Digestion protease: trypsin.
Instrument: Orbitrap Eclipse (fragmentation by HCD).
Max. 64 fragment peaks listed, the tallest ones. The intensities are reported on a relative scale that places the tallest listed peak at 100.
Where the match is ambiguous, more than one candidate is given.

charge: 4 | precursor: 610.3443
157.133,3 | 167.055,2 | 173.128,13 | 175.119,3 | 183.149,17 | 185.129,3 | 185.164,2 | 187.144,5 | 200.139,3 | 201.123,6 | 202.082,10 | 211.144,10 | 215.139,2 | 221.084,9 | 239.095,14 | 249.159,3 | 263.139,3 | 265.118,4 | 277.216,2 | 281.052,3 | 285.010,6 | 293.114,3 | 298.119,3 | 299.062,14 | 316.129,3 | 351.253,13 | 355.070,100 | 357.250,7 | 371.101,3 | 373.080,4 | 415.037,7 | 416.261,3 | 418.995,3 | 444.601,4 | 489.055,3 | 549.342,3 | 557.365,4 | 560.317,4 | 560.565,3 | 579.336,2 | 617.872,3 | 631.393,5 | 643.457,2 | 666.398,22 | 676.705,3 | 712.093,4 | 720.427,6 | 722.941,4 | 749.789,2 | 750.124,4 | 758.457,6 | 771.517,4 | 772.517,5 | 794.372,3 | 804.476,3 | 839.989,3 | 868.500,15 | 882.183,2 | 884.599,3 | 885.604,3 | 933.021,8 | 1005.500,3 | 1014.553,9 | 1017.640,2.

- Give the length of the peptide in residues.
  It contains 22 residues.

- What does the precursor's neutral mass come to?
  2437.348 Da = 4 × (m/z − 1.00728).

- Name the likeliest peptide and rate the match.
  TVPIYEGYALPHAILRLDLAGR
Match confidence: secure

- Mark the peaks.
  173.13: a2, 175.12: y1, 201.12: b2, 416.26: y4, 444.60: y12+++, 549.34: y10++, 560.32: y20++++, 560.57: y20++++ isotope, 579.34: y16+++, 617.87: y11++, 666.40: y12++, 676.71: y18+++, 722.94: y13++, 758.46: y14++, 839.99: y15++, 868.50: y16++, 933.02: y17++, 1014.55: y18++